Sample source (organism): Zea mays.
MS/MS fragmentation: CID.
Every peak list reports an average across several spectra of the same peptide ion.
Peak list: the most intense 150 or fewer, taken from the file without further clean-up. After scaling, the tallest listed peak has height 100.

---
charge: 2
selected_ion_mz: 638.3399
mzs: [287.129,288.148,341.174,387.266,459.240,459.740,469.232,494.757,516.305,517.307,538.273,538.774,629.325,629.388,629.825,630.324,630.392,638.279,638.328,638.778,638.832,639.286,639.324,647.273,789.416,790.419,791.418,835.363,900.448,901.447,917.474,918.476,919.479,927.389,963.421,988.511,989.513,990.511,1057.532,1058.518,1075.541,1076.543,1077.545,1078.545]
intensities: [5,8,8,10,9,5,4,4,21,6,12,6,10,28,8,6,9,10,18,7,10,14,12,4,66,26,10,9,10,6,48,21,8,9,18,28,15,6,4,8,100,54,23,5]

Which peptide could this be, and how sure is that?
TVSAQC(cam)LEVIR - 99%

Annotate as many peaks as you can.
1075.541 y9+, 789.416 y6+, 1076.543 y9+ isotope, 917.474 y7+, 988.511 y8+, 629.388 y5+, 790.419 y6+ isotope, 1077.545 y9+ 2nd isotope, 918.476 y7+ isotope, 516.305 y4+, 638.328 precursor++, 989.513 y8+ isotope, 538.273 y9++, 639.324 precursor++ 2nd isotope, 629.325 precursor-H2O++, 638.832 precursor++ isotope, 387.266 y3+, 900.448 y7-NH3+, 791.418 y6+ 2nd isotope, 459.240 y7++, 630.392 y5+ isotope, 341.174 b4-H2O+, 629.825 precursor-H2O++ isotope, 1058.518 y9-NH3+, 288.148 b3+, 919.479 y7+ 2nd isotope, 990.511 y8+ 2nd isotope, 630.324 precursor-H2O++ 2nd isotope, 538.774 y9++ isotope, 901.447 y7-NH3+ isotope, 517.307 y4+ isotope, 459.740 y7++ isotope, 1078.545 y9+ 3rd isotope, 287.129 internal-SAQ, 1057.532 y9-H2O+, 469.232 b5-H2O+, 494.757 y8++, 647.273 b6+

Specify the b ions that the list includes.
b3 and b6.